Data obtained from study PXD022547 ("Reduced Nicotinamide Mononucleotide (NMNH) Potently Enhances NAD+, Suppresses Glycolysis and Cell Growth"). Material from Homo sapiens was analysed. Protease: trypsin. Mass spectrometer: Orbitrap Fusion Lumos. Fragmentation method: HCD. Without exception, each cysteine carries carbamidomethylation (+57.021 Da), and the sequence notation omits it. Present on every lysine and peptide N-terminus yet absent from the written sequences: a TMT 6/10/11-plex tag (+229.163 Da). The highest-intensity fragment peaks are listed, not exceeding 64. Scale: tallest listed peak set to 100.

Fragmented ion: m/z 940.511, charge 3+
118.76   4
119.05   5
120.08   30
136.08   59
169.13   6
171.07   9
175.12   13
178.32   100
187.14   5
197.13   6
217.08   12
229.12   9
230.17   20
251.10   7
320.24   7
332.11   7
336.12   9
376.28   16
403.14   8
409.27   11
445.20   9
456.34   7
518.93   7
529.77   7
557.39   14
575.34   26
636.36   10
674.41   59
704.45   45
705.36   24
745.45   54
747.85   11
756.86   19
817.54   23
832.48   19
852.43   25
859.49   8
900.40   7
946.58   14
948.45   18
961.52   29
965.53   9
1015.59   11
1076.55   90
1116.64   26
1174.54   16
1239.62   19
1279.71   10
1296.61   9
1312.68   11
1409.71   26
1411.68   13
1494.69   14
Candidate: ILTFLESTYIPPSYISEMEK (99%)
Modified residues: only the fixed ones
Formula: C126[13C]8H209N23[15N]2O38S
Intensity explained: 36%
Bond coverage: 10 of 19
Protein match: Nuclear pore membrane glycoprotein 210 (NUP210, Q8TEM1)
Location: 179-198
Taxon: Homo sapiens
Observed mass: 2818.511 Da
Annotation:
120.08: F immonium
136.08: Y immonium
230.17: cleaved tag
376.28: y1
456.34: b2
557.39: b3
636.36: y3
704.45: b4
705.36: y10^2
817.54: b5
852.43: y5
946.58: b6
1015.59: b7-H2O
1116.64: b8-H2O
1279.71: b9-H2O
1312.68: y9
1409.71: y10